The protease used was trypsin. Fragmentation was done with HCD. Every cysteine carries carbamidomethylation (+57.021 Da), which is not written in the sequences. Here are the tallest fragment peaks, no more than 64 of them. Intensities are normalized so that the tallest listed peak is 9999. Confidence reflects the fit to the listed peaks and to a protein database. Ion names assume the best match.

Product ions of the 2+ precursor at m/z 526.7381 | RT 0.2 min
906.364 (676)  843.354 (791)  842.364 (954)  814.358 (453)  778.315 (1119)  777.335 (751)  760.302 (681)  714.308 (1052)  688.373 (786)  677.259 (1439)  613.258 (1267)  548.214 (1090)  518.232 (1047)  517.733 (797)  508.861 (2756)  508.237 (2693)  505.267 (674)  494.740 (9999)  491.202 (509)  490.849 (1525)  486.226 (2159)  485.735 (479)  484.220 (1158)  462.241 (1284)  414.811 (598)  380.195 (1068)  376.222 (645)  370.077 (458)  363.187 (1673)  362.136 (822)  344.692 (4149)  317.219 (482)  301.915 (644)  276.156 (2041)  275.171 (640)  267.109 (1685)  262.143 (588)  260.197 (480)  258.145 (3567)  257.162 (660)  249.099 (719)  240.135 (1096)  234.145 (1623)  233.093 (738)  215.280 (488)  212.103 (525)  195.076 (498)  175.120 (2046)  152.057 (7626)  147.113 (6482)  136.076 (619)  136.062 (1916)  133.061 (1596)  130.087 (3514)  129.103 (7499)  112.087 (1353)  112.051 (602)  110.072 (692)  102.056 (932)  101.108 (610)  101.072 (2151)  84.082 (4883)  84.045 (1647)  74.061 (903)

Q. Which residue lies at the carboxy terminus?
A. Lysine, K.

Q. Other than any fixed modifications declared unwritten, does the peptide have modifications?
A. Affirmative: oxidation on M2.

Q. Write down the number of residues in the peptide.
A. Peptide length = 8 residues.

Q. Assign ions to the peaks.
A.
ion	m/z
precursor-64^2+	494.740
y1-18	129.103
y1	147.113
imm K-17	84.082
y2-17	258.145
y1-17	130.087
imm Q	101.072
imm E-18	84.045
b5	677.259
imm R-17	112.087
b5-64	613.258
b4-64	484.220
b6	778.315
b4	548.214
b6-64	714.308
precursor-17^2+	518.232
b7-64	842.364
imm E	102.056
imm T	74.061
precursor-18^2+	517.733
b6-18	760.302
b7	906.364
y4	505.267
y2-18	257.162
y3	376.222
y2	275.171
imm K	101.108

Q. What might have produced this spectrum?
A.
#1 RM(+15.99)EDETQK, 0.99

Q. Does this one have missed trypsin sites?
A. 1 missed: after R1.